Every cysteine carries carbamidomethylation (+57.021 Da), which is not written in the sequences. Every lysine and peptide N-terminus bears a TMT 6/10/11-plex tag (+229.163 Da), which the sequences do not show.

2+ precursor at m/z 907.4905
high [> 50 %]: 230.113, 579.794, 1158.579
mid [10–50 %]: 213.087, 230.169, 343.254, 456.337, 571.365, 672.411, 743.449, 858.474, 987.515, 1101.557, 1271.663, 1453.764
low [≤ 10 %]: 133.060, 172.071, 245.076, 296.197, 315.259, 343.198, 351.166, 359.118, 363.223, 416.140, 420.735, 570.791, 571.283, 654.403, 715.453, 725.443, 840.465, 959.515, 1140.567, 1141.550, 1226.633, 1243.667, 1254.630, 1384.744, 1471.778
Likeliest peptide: ILDTADENGLLSLPN (confident)
PTMs: only the fixed ones | Mass error: -0.4 ppm | Bond coverage: 14 of 14 | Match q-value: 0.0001
Assignments: 133.06 (y1), 172.07 (internal NG), 213.09 (y2-NH3), 230.11 (y2), 230.17 (tag ion), 245.08 (internal DE), 315.26 (a1), 343.20 (y3), 343.25 (b1), 359.12 (internal DEN), 416.14 (internal DENG), 456.34 (b2), 571.37 (b3), 654.40 (b4-H2O), 672.41 (b4), 715.45 (a5), 725.44 (b5-H2O), 743.45 (b5), 840.47 (b6-H2O), 858.47 (b6), 987.52 (b7), 1101.56 (b8), 1140.57 (b9-H2O), 1141.55 (b9-NH3), 1158.58 (b9), 1243.67 (a10), 1254.63 (b10-NH3), 1271.66 (b10), 1384.74 (b11), 1453.76 (b12-H2O), 1471.78 (b12)

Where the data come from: Organisms in this study: Homo sapiens and Mus musculus. Sample details: method: TMT isobaric labelling, high pH reversed-phase fractionation, nanoLC-MS/MS DDA; fraction: fraction 11. Peptides were produced with trypsin as the protease. Precursor fragmentation: HCD.